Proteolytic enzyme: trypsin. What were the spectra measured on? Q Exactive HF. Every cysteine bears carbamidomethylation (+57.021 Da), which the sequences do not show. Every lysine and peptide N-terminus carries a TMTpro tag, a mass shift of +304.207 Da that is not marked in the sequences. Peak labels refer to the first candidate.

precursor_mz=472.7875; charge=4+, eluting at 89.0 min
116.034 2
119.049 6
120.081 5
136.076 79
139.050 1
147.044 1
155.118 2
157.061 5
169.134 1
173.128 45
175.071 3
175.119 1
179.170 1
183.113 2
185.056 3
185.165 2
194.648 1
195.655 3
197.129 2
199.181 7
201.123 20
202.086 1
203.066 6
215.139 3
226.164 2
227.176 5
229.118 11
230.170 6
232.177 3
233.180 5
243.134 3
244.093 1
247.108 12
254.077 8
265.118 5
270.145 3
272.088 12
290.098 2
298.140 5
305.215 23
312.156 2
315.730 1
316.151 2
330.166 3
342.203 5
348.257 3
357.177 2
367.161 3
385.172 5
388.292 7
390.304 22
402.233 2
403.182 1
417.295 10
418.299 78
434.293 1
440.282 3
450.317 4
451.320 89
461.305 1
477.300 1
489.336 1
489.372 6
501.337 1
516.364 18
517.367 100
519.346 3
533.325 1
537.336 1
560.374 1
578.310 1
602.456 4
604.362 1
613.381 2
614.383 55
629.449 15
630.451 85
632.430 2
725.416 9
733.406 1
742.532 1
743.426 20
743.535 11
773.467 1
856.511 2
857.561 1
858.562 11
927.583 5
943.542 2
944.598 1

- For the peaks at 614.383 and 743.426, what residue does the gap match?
  Spacing 129.043 -> glutamate (E), residue mass 129.043.

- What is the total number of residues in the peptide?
  The peptide is 11 residues long.

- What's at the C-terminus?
  The residue is lysine (K).

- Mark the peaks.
  y1 = 451.320; y1^2 = 226.164; y2 = 614.383; y3 = 743.426; y4 = 856.511; y5 = 943.542; b1 = 418.299; b2 = 517.367; b3 = 630.451; b4 = 743.535; b5 = 858.562; y1-NH3 = 434.293; y3-H2O = 725.416; b6-H2O = 927.583; a1 = 390.304; a2 = 489.372; a3 = 602.456; int(SS-H2O) = 157.061; int(SL-CO) = 173.128; int(SS) = 175.071; int(SL-H2O) = 183.113; int(DS-H2O) = 185.056; int(LL-CO) = 199.181; int(SL) = 201.123; int(DS) = 203.066; int(LE-CO) = 215.139; int(LL) = 227.176; int(LD) = 229.118; int(LE) = 243.134; int(DSS-H2O) = 272.088; int(DSS) = 290.098; int(LDS-H2O) = 298.140; int(SLE-H2O) = 312.156; int(LDS) = 316.151; int(SLE) = 330.166; int(LLD) = 342.203; int(LDSS) = 403.182; imm(Y) = 136.076; intact tag = 305.215

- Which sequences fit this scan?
  - IVLLDSSLEYK - confident, 99%

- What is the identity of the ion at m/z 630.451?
  The peak at m/z 630.451 is the ion b3, which here means the first 3 residues (IVL), charge 1+.

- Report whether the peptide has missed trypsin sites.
  Count: 0.

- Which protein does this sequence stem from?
  T-complex protein 1 subunit gamma (Cct3, Q6P502), residues 238 to 248.

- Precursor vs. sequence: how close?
  Taking 472.7876 as the calculated m/z, the error equals -0.3 ppm.